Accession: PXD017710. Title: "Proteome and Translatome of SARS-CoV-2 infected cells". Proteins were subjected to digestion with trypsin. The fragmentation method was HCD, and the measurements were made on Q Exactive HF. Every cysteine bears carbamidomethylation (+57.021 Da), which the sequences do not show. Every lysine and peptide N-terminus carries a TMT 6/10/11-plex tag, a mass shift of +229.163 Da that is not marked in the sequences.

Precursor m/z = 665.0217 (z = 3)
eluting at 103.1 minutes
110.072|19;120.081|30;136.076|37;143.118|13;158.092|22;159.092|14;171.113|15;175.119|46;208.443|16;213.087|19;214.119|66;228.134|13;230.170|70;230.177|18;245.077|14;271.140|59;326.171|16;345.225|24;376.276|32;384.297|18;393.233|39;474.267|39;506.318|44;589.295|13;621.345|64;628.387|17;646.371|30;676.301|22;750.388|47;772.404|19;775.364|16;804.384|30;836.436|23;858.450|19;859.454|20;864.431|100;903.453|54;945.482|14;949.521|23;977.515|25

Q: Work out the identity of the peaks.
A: y1 = 175.119; y3 = 345.225; y4 = 474.267; y5 = 589.295; y7 = 804.384; y8 = 903.453; b1 = 393.233; b2 = 506.318; b3 = 621.345; b4 = 750.388; b5 = 864.431; b6 = 977.515; y1-NH3 = 158.092; a5 = 836.436; a6 = 949.521; internal LG-CO = 143.118; internal LG = 171.113; internal VN = 214.119; internal NL = 228.134; internal N[+0.9840]E = 245.077; Y immonium = 136.076; intact tag = 230.170

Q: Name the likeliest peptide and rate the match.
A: YIN[+0.9840]ENLIVNTDELGR, high

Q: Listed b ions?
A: b1, b2, b3, b4, b5 and b6.

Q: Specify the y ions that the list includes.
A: y1, y3, y4, y5, y7 and y8.

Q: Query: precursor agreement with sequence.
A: Theoretical m/z 665.0195; mass error +3.3 ppm.

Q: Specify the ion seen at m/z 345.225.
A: Ion y3 is the peak at m/z 345.225: the last 3 residues (LGR), charge 1+.